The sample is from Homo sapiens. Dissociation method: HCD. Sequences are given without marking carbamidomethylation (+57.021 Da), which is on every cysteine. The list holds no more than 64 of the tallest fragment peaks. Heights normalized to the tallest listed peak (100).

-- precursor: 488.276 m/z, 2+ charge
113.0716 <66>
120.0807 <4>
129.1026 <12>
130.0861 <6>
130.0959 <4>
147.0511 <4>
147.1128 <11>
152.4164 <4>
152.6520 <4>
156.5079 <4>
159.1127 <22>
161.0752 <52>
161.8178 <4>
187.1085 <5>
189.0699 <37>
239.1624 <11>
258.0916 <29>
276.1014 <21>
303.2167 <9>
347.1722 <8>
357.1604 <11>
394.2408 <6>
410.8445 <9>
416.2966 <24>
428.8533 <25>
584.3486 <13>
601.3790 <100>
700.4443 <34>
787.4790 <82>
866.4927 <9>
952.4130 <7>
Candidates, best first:
  GMSVNALRK (prob. 0.80)
  GMSVNAIRK (prob. 0.20)
Explained peaks, assuming the first:
129.1026,y1-H2O
130.0861,y1-NH3
147.1128,y1
159.1127,internal SV-CO
161.0752,a2
187.1085,internal SV
189.0699,b2
258.0916,b3-H2O
276.1014,b3
303.2167,y2
357.1604,b4-H2O
394.2408,y7 2+
416.2966,y3
584.3486,y5-NH3
601.3790,y5
700.4443,y6
787.4790,y7